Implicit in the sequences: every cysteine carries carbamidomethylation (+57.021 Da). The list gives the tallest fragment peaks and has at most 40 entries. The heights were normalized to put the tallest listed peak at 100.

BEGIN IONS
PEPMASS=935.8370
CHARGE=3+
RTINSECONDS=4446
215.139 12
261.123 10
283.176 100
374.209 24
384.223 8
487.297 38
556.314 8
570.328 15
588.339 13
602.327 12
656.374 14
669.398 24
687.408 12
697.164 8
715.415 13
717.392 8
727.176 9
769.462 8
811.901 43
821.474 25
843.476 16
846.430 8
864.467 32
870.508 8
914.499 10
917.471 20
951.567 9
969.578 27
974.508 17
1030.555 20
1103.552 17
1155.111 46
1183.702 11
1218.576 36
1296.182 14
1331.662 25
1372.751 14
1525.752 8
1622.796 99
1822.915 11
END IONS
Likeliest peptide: ITPGKPYILTVPGHLDEMQLDIQAR (99%)
Calculated monoisotopic mass: 2804.4895 Da; Backbone bonds with an ion: 16 of 24; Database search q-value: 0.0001; Measured neutral mass: 2804.489 Da; Order taken from the database: I1-T2, P3-K5, P6-I8, T10-V11, Q23-R25
Interpreted peaks: 215.14 is b2, 261.12 is int PY, 283.18 is int PGK, 374.21 is y3, 384.22 is int TPGK, 487.30 is y4, 588.34 is int PYILT, 602.33 is y5, 656.37 is int PGKPYI, 669.40 is b13++, 687.41 is int PYILTV, 715.42 is y6, 811.90 is y14++, 843.48 is y7, 870.51 is b8, 974.51 is y8, 1103.55 is y9, 1155.11 is y20++, 1183.70 is b11, 1218.58 is y10, 1296.18 is y23++, 1331.66 is y11, 1525.75 is y13, 1622.80 is y14, 1822.92 is y16

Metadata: The sample was taken from Homo sapiens. Recorded for this sample: material: depleted plasma; treatment: adalimumab; clinical group: axial spondyloarthritis, non-responder. Enzyme used for proteolysis: trypsin. These spectra were measured on Q Exactive HF.